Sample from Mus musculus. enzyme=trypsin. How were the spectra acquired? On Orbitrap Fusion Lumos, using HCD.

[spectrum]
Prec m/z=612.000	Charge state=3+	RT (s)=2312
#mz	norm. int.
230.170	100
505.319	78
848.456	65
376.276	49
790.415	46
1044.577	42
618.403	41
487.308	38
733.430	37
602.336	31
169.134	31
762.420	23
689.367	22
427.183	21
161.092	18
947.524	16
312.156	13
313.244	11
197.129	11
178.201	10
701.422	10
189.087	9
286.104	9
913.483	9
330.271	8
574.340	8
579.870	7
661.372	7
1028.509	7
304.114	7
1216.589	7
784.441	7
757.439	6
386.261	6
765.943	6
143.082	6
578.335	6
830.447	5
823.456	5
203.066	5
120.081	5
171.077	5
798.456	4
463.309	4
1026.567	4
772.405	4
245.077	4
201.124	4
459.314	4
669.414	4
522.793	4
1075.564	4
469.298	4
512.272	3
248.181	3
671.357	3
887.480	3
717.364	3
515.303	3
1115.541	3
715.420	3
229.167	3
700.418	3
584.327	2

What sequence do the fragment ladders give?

Charge 3+ and m/z 612.000 put the neutral mass of the precursor at 1832.978 Da.

Reading from the C-terminal end, the y series starts at water plus a proton (19.018):
y1 376.276: +357.258 = K(+229.16)
y2 505.319: +129.043 = E
y3 618.403: +113.084 = L/I
y4 733.430: +115.027 = D
y5 848.456: +115.026 = D
y6 947.524: +99.068 = V
y7 1044.577: +97.053 = P
From the last y ion to the intact peptide (MH+): 789.41 = a stretch of undetermined residues

b-ion ladder, read starting at the N-terminus, from a single proton (1.007):
b2 189.087: +188.080 = a gap, perhaps G + M, or S + T
b3 304.114: +115.027 = D
b5 790.415: +486.301 = a gap, perhaps E + K(+229.16)
b? 1216.589: +426.174 = a stretch of undetermined residues
Last b -> MH+ - H2O (whole peptide): 599.39 = a stretch of undetermined residues

The steps fix [188.080 Da]D[486.301 Da]PVDDLEK[TMT6plex], where a mass stands for residues that they leave open. Read L as L or I.

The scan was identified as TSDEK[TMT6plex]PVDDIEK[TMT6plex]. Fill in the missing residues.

- TS: calculated 188.080, observed 188.080
- EK[TMT6plex]: calculated 486.300, observed 486.301
Peptide mass: 1832.977 Da (calculated).

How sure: 0.99
Fragment matches: 161.092: a2 | 169.134: int(PV-CO) | 171.077: b2-H2O | 189.087: b2 | 197.129: int(PV) | 203.066: int(SD) | 230.170: cleaved tag | 245.077: int(DE) | 286.104: b3-H2O | 304.114: b3 | 312.156: int(PVD) | 376.276: y1 | 427.183: int(PVDD) | 487.308: y2-H2O | 505.319: y2 | 522.793: y7++ | 584.327: int(DEK[TMT6plex]-H2O) | 602.336: int(DEK[TMT6plex]) | 618.403: y3 | 669.414: int(K[TMT6plex]PVD) | 689.367: int(SDEK[TMT6plex]) | 701.422: y8++ | 715.420: y4-H2O | 733.430: y4 | 762.420: a5 | 765.943: y9++ | 772.405: b5-H2O | 790.415: b5 | 823.456: y10++ | 830.447: y5-H2O | 848.456: y5 | 947.524: y6 | 1026.567: y7-H2O | 1044.577: y7 | 1216.589: b9